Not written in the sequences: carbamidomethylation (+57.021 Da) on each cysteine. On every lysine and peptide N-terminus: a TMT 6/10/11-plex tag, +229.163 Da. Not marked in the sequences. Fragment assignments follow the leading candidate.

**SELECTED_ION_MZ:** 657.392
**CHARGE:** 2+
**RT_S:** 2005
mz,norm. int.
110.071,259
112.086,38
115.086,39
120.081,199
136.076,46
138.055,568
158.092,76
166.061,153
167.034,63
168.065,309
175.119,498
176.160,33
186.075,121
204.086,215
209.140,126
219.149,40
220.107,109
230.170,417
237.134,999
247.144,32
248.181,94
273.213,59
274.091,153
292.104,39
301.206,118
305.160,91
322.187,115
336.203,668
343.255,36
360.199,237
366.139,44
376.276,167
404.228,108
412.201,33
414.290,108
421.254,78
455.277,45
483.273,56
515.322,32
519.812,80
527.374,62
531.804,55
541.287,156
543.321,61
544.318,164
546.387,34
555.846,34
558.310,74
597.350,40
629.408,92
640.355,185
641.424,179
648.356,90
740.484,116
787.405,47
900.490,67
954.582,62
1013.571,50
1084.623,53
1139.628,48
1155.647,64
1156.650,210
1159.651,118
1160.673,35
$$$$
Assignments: 112.09 R-NH3 immonium, 158.09 y1-NH3, 175.12 y1, 230.17 intact tag, 273.21 a1, 301.21 b1, 360.20 y3, 414.29 b2, 527.37 b3, 641.42 b4, 740.48 b5, 787.41 y7, 900.49 y8, 954.58 b7, 1013.57 y9
Likeliest peptide: ALLNVVDNAR (prob. 0.99)
Theoretical neutral mass: 1312.7666 Da; Explained intensity: 24%; Bonds covered: 7 of 9; Protein: 5'-3' exonuclease PLD3 (PLD3, Q8IV08); Position in protein: 310-319; Organism: Homo sapiens; Order not fixed by the main ion series: V6-D7, N8-A9

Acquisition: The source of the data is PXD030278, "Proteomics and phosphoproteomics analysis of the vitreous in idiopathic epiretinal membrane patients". The sample was sourced from Homo sapiens. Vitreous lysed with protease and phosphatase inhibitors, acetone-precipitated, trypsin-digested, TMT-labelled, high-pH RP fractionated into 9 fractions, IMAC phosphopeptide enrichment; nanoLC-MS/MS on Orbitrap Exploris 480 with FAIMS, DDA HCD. The sample: material: vitreous humor. Digest: trypsin. Instrument and fragmentation method: Orbitrap Exploris 480, HCD.